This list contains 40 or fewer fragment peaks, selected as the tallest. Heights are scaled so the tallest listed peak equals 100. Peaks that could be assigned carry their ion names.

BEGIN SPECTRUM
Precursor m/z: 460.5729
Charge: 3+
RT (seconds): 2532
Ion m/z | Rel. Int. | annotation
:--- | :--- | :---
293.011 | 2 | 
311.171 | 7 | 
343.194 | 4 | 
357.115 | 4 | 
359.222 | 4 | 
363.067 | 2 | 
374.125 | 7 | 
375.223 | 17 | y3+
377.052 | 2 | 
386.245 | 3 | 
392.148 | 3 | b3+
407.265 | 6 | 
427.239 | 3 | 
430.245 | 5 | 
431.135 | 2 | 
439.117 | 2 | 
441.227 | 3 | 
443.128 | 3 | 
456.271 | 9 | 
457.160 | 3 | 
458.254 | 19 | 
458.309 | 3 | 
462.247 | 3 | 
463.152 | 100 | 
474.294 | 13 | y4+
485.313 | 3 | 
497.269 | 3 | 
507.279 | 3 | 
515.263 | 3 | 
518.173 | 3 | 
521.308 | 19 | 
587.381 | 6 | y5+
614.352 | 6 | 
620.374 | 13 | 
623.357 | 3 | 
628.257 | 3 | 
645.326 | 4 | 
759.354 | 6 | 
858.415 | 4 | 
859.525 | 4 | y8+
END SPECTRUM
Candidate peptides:
- FDEEGSKIVKDL (0.90)
Mods: none | Monoisotopic mass: 1378.6980 Da | Matched intensity: 14% | Bond coverage: 5 of 11 | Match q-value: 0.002 | Protein's organism: Camelus dromedarius | Precursor neutral mass: 1378.697 Da | Stretches of unproven order: F1-E3, G5-K7, K10-L12

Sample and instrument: The sample derives from Camelus dromedarius. Recorded for this sample: run type: fraction series; material: supraoptic nucleus; setting: winter; extract: aqueous 2,5-dihydroxybenzoic acid extract, C18 HPLC fraction. Keep in mind that nobody digested this sample with a protease before measuring it. Instrument used: impact HD.